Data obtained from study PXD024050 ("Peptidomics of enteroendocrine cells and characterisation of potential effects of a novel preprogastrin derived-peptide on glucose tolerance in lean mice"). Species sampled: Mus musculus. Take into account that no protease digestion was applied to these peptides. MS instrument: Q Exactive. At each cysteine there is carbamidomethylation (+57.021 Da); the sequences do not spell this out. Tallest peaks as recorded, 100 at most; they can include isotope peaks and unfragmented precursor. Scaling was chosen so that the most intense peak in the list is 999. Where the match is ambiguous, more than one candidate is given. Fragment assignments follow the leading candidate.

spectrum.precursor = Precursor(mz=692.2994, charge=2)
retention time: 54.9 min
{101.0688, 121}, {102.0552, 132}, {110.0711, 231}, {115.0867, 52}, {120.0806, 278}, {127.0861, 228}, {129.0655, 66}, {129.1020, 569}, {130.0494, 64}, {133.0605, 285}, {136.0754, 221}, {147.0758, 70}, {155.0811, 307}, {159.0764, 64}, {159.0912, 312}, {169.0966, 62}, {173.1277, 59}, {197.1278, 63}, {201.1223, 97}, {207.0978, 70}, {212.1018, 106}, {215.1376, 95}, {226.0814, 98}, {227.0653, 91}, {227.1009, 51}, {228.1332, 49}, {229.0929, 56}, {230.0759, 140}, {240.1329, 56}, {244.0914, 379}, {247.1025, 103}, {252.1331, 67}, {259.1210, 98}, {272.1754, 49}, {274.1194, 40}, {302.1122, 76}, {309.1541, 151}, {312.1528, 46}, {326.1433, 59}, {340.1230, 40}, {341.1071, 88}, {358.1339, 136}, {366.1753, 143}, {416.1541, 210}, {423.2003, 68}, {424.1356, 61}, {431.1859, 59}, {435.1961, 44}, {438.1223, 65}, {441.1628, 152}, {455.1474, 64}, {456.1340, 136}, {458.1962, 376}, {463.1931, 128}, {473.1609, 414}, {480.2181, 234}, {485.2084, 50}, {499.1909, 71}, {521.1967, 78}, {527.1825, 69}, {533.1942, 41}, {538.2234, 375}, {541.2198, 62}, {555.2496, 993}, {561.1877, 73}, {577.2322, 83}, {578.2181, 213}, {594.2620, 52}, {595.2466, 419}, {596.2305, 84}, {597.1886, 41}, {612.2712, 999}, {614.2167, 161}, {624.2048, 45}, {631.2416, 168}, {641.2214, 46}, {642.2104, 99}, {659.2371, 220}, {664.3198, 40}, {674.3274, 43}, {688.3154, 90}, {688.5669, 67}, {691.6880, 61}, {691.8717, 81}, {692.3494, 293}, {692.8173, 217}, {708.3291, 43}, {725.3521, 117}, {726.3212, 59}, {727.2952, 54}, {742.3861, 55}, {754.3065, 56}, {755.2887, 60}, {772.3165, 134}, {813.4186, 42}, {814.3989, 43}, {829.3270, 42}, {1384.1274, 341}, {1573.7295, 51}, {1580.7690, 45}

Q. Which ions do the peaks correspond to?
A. imm Q (101.07), int(GP-28) (127.09), y1 (133.06), int(GP) (155.08), imm W (159.09), int(PN) (212.10), b2-18 (226.08), b2-17 (227.07), y2-18 (229.09), y2-17 (230.08), b2 (244.09), y2 (247.10), int(GPP) (252.13), int(DW-28) (274.12), int(DW) (302.11), int(PPN) (309.15), int(PNN) (326.14), b3-18 (340.12), b3-17 (341.11), b3 (358.13), int(GPPN) (366.18), int(NDW) (416.15), b4-18 (455.15), b4-17 (456.13), y4 (458.20), b4 (473.16), y5-17 (538.22), y5 (555.25), y6-17 (595.25), y6 (612.27), a5 (631.24), b5-18 (641.22), b5-17 (642.21), b5 (659.24), y7-17 (708.33), y7 (725.35), b6-18 (754.31), b6-17 (755.29), b6 (772.32)

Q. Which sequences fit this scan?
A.
#1 DQNDWIGPPNNN (confidence 0.99)